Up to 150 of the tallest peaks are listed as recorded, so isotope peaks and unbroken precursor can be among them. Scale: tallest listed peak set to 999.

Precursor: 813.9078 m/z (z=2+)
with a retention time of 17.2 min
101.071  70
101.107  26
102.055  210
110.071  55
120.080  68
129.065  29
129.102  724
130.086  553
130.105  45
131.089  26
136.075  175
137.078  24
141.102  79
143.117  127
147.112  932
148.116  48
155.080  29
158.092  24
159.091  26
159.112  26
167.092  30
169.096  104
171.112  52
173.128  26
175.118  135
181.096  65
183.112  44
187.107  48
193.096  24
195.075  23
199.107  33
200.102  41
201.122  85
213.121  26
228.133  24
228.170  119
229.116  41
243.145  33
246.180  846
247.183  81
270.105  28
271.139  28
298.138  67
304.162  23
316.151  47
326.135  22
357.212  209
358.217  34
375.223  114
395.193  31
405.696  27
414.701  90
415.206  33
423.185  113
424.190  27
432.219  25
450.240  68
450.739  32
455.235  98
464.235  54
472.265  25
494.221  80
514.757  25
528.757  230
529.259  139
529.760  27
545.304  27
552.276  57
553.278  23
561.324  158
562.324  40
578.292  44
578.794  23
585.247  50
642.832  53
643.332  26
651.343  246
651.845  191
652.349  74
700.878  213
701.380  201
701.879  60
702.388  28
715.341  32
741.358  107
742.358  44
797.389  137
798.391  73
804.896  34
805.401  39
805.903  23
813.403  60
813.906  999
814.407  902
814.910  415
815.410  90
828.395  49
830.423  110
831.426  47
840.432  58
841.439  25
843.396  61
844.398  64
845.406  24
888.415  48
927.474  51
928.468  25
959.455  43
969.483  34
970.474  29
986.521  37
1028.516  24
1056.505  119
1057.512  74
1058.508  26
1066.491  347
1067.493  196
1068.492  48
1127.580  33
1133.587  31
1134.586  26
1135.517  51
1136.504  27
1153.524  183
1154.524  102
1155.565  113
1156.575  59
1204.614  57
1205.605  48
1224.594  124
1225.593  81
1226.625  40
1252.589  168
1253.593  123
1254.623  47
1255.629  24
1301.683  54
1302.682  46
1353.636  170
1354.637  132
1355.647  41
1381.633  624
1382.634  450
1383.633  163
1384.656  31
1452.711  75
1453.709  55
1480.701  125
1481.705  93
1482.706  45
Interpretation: [-17.0265]-QDVPAFRPGDSVEVK (prob. 0.99)
Modified residues: cyclisation to pyroglutamate on the N-terminus | Formula: C72H111N19O24 | Backbone bonds with an ion: 11 of 14
Marked peaks:
imm Q: 101.07
imm K: 101.11
imm E: 102.06
imm F: 120.08
y1-H2O: 129.10
y1-NH3: 130.09
y1-H2O isotope: 130.11
y1-NH3 isotope: 131.09
PA-CO internal: 141.10
y1: 147.11
y1 isotope: 148.12
PG internal: 155.08
SV-CO internal: 159.11
PA internal: 169.10
SV internal: 187.11
VE-CO internal: 201.12
y2-H2O: 228.17
VE internal: 229.12
y2: 246.18
y2 isotope: 247.18
PGD internal: 270.11
a3: 298.14
SVE internal: 316.15
b3: 326.14
y3-H2O: 357.21
y3-H2O isotope: 358.22
y3: 375.22
a4: 395.19
b4: 423.19
b4 isotope: 424.19
PAFR internal: 472.27
b5: 494.22
y5: 561.32
y5 isotope: 562.32
PGDSVE internal: 585.25
y12-NH3++: 642.83
y12-NH3++ isotope: 643.33
y12++: 651.34
y12++ isotope: 651.85
y12++ 2nd isotope: 652.35
y13++: 700.88
y13++ isotope: 701.38
y13++ 2nd isotope: 701.88
b7: 797.39
b7 isotope: 798.39
precursor-H2O++: 804.90
precursor-NH3++: 805.40
precursor-NH3++ isotope: 805.90
precursor++: 813.91
precursor++ isotope: 814.41
precursor++ 2nd isotope: 814.91
precursor++ 3rd isotope: 815.41
y8: 830.42
y8 isotope: 831.43
y9: 986.52
b10: 1066.49
b10 isotope: 1067.49
b10 2nd isotope: 1068.49
y10: 1133.59
y10 isotope: 1134.59
b11-H2O: 1135.52
b11-NH3: 1136.50
b11: 1153.52
b11 isotope: 1154.52
y11: 1204.61
a12: 1224.59
a12 isotope: 1225.59
b12: 1252.59
b12 isotope: 1253.59
y12: 1301.68
y12 isotope: 1302.68
a13: 1353.64
a13 isotope: 1354.64
a13 2nd isotope: 1355.65
b13: 1381.63
b13 isotope: 1382.63
b13 2nd isotope: 1383.63
a14: 1452.71
a14 isotope: 1453.71
b14: 1480.70
b14 isotope: 1481.71
b14 2nd isotope: 1482.71

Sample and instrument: Proteins were digested with trypsin. Run on Q Exactive HF, fragmented with HCD.